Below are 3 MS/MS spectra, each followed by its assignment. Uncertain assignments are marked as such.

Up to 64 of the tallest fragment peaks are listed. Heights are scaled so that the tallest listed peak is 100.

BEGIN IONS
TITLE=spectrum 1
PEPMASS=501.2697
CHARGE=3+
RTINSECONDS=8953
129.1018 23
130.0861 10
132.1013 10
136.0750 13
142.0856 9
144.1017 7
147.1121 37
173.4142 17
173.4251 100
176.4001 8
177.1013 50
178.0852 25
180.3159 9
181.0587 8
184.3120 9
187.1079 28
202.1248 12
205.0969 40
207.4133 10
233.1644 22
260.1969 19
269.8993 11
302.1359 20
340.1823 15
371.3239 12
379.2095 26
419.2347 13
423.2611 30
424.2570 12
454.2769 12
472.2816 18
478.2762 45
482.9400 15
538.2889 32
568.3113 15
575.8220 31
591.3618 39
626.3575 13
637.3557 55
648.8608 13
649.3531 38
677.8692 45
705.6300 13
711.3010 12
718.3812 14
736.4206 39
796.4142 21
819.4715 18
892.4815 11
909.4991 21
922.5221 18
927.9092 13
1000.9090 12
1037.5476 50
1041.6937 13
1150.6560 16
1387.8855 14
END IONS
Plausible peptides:
  FGFLDK[+58.0055]VVDYLK (prob. 75%)
Observed mass: 1500.787 Da
Peak identities:
| m/z | ion |
|---|---|
| 147.11 | y1 |
| 260.20 | y2 |
| 423.26 | y3 |
| 538.29 | y4 |
| 637.36 | y5 |
| 736.42 | y6 |
| 922.52 | y7 |
| 1037.55 | y8 |
| 1150.66 | y9 |
| 575.82 | y9²⁺ |
| 649.35 | y10²⁺ |
| 677.87 | y11²⁺ |
| 205.10 | b2 |
| 129.10 | y1-H2O |
| 130.09 | y1-NH3 |
| 177.10 | a2 |
| 302.14 | internal DK[+58.0055] |
| 136.08 | imm(Y) |

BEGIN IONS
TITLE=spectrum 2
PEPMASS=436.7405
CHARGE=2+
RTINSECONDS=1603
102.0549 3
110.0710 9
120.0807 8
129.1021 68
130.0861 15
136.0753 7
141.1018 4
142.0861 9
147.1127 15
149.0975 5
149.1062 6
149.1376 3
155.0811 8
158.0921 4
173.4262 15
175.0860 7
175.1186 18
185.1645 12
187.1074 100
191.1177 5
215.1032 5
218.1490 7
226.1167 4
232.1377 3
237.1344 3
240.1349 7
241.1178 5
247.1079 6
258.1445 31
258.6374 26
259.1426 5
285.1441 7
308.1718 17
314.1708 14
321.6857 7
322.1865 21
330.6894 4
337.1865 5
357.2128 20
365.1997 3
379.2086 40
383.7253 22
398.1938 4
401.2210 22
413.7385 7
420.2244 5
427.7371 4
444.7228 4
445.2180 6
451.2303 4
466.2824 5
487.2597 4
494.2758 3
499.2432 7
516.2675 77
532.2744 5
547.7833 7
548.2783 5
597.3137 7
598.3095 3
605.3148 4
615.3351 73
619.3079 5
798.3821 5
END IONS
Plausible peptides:
  AK[+58.0055]VHGFR (prob. 75%)
Observed mass: 871.466 Da
Peak identities:
| m/z | ion |
|---|---|
| 175.12 | y1 |
| 322.19 | y2 |
| 379.21 | y3 |
| 516.27 | y4 |
| 258.64 | y4²⁺ |
| 615.34 | y5 |
| 308.17 | y5²⁺ |
| 401.22 | y6²⁺ |
| 258.14 | b2 |
| 357.21 | b3 |
| 494.28 | b4 |
| 158.09 | y1-NH3 |
| 499.24 | y4-NH3 |
| 598.31 | y5-NH3 |
| 240.13 | b2-H2O |
| 241.12 | b2-NH3 |
| 427.74 | parent-H2O²⁺ |
| 237.13 | internal VH |
| 110.07 | imm(H) |
| 120.08 | imm(F) |

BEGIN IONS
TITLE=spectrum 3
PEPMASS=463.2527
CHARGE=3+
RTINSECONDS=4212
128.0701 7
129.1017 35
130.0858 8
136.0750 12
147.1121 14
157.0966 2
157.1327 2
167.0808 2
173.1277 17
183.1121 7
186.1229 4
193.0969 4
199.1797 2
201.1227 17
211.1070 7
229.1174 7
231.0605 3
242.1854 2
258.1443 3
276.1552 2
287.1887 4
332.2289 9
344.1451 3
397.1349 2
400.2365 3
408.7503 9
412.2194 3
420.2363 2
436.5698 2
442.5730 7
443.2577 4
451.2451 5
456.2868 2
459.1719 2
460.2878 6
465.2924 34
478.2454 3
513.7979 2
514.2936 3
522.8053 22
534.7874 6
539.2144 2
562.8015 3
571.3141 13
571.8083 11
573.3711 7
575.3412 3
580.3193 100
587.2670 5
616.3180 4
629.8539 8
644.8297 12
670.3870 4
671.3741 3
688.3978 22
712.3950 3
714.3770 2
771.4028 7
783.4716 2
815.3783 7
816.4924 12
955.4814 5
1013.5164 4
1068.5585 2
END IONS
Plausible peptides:
  [+27.9949]-TVDDLKDLQGKK (prob. 80%)
  T[+27.9949]VDDLKDLQGKK (prob. 10%)
Observed mass: 1386.736 Da
Peak identities, taking the likeliest candidate:
| m/z | ion |
|---|---|
| 147.11 | y1 |
| 332.23 | y3 |
| 460.29 | y4 |
| 573.37 | y5 |
| 287.19 | y5²⁺ |
| 688.40 | y6 |
| 816.49 | y7 |
| 408.75 | y7²⁺ |
| 465.29 | y8²⁺ |
| 522.81 | y9²⁺ |
| 580.32 | y10²⁺ |
| 629.85 | y11²⁺ |
| 420.24 | y11³⁺ |
| 229.12 | b2 |
| 344.15 | b3 |
| 459.17 | b4 |
| 815.38 | b7 |
| 129.10 | y1-H2O |
| 130.09 | y1-NH3 |
| 443.26 | y4-NH3 |
| 670.39 | y6-H2O |
| 671.37 | y6-NH3 |
| 400.24 | y7-NH3²⁺ |
| 456.29 | y8-H2O²⁺ |
| 513.80 | y9-H2O²⁺ |
| 514.29 | y9-NH3²⁺ |
| 571.31 | y10-H2O²⁺ |
| 571.81 | y10-NH3²⁺ |
| 211.11 | b2-H2O |
| 201.12 | a2 |
| 186.12 | internal GK |
| 231.06 | internal DD |
| 242.19 | internal LK |

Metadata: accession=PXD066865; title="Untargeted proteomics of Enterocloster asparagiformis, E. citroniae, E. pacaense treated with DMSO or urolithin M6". Sample details: material: cell lysate; treatment: vehicle (DMSO); time: 4 h. Proteins were digested with trypsin. Mass spectrometer used: Orbitrap Fusion.